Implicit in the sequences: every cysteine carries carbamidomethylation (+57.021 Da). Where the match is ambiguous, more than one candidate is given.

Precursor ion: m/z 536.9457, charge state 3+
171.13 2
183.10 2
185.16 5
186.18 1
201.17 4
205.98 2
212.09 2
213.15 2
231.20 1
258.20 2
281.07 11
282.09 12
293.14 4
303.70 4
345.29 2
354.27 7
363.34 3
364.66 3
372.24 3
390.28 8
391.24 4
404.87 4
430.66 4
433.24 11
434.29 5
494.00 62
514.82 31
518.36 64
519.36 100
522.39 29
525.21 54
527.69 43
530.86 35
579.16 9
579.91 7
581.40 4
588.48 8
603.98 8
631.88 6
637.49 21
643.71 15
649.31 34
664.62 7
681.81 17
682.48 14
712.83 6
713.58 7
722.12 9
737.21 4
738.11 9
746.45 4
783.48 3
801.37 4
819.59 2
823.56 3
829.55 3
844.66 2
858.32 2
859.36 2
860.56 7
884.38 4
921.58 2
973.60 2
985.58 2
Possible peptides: {"EVGR[+10.0083]EYGTTTGR[+10.0083]PR[+10.0083]": 0.99}
PTMs: a heavy SILAC label on R4, a heavy SILAC label on R12 and a heavy SILAC label on R14; Formula: C47[13C]18H107N11[15N]12O23; Precursor error: -0.3 ppm; Source protein: Adenylosuccinate synthetase (purA, P65884); Taxon: Staphylococcus aureus
Peak annotations:
* 185.16 = y1
* 201.17 = a2
* 258.20 = a3
* 282.09 = y2
* 303.70 = y5++
* 354.27 = y6++
* 404.87 = y7++
* 433.24 = y8++
* 514.82 = y9++
* 530.86 = precursor-H2O+++
* 579.16 = y10++
* 588.48 = y5-H2O
* 664.62 = b12++
* 681.81 = y12-H2O++
* 712.83 = b13++
* 801.37 = b7
* 884.38 = b8-H2O

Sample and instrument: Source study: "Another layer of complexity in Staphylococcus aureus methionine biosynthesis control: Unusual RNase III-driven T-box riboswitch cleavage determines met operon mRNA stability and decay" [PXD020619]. Sample organism: Staphylococcus aureus subsp. aureus str. Newman. Digested with trypsin. The fragment scans are low resolution (about ±0.5 m/z).